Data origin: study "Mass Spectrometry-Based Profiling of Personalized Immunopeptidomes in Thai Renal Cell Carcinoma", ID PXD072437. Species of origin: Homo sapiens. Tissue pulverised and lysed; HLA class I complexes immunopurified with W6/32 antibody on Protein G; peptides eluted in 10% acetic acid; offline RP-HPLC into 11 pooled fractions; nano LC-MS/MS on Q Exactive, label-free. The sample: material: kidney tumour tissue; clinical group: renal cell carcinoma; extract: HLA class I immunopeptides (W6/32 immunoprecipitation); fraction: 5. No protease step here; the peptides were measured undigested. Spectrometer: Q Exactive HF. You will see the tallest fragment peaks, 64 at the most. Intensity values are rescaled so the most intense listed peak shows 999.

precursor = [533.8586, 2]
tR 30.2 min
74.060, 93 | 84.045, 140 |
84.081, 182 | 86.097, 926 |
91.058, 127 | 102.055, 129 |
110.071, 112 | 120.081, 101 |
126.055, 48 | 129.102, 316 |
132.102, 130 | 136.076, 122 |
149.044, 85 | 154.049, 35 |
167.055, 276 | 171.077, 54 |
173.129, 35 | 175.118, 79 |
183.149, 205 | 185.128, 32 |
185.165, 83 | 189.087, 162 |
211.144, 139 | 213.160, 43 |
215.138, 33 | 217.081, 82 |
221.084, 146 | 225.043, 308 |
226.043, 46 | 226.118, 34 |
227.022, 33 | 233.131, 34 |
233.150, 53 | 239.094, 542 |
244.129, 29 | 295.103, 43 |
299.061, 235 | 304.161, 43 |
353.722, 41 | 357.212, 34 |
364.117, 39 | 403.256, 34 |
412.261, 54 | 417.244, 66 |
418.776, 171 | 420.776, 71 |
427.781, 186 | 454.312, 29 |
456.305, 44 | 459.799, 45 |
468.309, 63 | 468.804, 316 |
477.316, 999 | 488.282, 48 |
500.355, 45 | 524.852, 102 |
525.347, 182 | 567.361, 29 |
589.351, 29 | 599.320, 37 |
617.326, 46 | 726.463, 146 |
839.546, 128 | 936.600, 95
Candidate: LPLSRIRVI
Confidence: secure
Also possible: n/a
Formula: C49H91N15O11
Precursor error: +0.4 ppm
Explained intensity: 45%
Cleavages seen: 5 of 8
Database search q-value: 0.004
Protein match: Chromatin accessibility complex protein 1 (CHRAC1, Q9NRG0)
Location: 19-27
Precursor neutral mass: 1065.703 Da
Residues the ladder does not order: L3-R5, I6-R7
Fragment assignments: 86.097 (Imm-L/I) | 132.102 (y1) | 183.149 (a2) | 211.144 (b2) | 213.160 (y2-H2O) | 418.776 (b7++) | 459.799 (b8-NH3++) | 468.309 (b8++) | 468.804 (y8-NH3++) | 477.316 (y8++) | 500.355 (y4) | 524.852 (p-H2O++) | 525.347 (p-NH3++) | 567.361 (b5) | 726.463 (y6-NH3) | 839.546 (y7-NH3) | 936.600 (y8-NH3)